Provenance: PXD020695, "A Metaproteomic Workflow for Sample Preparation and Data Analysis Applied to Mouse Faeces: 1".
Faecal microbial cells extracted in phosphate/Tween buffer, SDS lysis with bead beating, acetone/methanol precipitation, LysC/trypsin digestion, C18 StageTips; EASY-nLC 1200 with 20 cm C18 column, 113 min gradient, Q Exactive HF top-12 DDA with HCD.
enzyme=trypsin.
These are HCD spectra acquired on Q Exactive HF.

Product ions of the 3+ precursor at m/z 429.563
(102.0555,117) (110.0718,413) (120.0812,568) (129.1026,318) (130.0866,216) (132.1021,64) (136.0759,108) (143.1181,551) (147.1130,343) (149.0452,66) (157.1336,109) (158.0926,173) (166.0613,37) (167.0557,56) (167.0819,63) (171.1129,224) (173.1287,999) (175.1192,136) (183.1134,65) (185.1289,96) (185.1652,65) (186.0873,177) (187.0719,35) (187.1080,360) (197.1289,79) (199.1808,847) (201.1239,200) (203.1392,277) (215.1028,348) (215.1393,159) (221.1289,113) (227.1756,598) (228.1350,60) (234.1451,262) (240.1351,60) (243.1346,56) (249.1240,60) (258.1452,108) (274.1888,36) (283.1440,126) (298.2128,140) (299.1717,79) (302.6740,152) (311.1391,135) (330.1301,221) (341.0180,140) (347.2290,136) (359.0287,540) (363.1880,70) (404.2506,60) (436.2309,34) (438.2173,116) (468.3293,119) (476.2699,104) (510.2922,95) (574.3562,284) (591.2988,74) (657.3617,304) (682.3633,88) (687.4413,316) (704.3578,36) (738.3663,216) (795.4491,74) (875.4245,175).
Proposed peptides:
1. INAIHFDISEK (confidence 99%)
Modified residues: none; Chemical formula: C58H91N15O18; Calculated mass: 1285.6667 Da; Intensity explained: 24%; Cleavages seen: 8 of 10; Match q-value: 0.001; Neutral mass: 1285.667 Da; Residues the ladder does not order: I1-N2, S9-E10
Annotated peaks:
ion	m/z
E immonium	102.0555
H immonium	110.0718
F immonium	120.0812
y_1-H2O	129.1026
y_1-NH3	130.0866
y_1	147.1130
b_2	228.1350
y_2-H2O	258.1452
b_3	299.1717
y_3	363.1880
internal NAIH	436.2309
y_7^2+	438.2173
y_4	476.2699
y_5	591.2988
y_6	738.3663
y_7	875.4245